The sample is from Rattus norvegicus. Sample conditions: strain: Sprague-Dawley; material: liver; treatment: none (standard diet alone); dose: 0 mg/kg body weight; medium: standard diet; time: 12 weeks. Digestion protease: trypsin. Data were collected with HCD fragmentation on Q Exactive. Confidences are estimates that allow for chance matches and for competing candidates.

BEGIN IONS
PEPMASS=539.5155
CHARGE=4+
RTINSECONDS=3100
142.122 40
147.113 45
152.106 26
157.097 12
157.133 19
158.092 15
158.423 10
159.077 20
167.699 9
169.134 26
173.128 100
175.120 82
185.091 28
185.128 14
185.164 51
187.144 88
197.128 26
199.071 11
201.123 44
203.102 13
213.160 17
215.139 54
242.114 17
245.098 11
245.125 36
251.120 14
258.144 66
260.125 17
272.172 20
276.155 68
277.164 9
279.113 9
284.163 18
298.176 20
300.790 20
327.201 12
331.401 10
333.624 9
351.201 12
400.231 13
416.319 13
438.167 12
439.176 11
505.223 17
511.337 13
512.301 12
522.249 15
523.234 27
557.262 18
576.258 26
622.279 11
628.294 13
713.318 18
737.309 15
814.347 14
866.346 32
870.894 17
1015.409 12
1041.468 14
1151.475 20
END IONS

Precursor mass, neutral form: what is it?
The neutral mass is 2154.033 Da, from (m/z − 1.00728) × 4.

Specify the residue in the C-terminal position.
K (lysine).

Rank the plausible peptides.
- LTTVLTTHHHWDHAGGN(deam)EK (high, 98%)

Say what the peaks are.
  147.11 y1
  187.14 a2
  197.13 b2-H2O
  215.14 b2
  258.14 y2-H2O
  276.16 y2
  298.18 b3-H2O
  505.22 y5
  576.26 y6
  713.32 y7
  814.35 y14^2+
  870.89 y15^2+
  1151.48 y10

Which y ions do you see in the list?
y1, y2, y5, y6, y7, y10, y14 and y15.

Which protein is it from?
Hydroxyacylglutathione hydrolase, mitochondrial (Hagh, O35952), residues 96 to 114.

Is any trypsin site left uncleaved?
No missed sites.

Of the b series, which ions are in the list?
b2.